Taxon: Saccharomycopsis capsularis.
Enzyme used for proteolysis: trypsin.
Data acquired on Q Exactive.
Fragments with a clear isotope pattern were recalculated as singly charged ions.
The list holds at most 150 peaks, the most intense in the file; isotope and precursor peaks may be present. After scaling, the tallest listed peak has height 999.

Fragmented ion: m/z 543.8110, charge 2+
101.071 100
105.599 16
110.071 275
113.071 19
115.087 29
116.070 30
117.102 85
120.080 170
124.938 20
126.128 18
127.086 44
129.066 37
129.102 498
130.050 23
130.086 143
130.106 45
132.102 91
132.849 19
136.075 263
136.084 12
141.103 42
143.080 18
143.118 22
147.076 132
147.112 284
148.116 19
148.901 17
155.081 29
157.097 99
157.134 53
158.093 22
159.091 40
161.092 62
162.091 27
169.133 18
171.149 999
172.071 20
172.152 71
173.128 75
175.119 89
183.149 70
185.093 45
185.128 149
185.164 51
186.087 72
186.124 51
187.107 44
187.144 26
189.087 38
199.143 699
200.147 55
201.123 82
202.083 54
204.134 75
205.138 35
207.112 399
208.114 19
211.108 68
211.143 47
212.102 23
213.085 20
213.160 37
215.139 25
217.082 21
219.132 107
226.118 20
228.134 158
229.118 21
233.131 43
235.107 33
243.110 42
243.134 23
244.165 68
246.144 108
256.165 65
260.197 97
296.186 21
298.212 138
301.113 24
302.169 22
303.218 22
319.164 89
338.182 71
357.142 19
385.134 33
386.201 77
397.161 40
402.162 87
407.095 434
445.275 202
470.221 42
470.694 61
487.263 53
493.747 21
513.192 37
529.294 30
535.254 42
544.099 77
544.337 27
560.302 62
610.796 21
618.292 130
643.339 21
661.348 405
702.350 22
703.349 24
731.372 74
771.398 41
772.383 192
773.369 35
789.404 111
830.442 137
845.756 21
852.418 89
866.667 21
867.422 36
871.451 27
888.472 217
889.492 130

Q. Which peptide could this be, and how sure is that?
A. VVVQTDGQLK
Confidence: high, 99%

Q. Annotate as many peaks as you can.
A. 101.071 [Imm-Q] | 129.102 [y1-H2O] | 130.086 [y1-NH3] | 130.106 [y1-H2O isotope] | 147.112 [y1] | 148.116 [y1 isotope] | 171.149 [a2] | 172.152 [a2 isotope] | 199.143 [b2] | 200.147 [b2 isotope] | 260.197 [y2] | 298.212 [b3] | 301.113 [internal DGQ] | 386.201 [y7-H2O++] | 402.162 [internal QTDG] | 445.275 [y4] | 560.302 [y5] | 643.339 [y6-H2O] | 661.348 [y6] | 771.398 [y7-H2O] | 772.383 [y7-NH3] | 789.404 [y7] | 871.451 [y8-NH3] | 888.472 [y8]

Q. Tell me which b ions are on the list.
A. b2 and b3.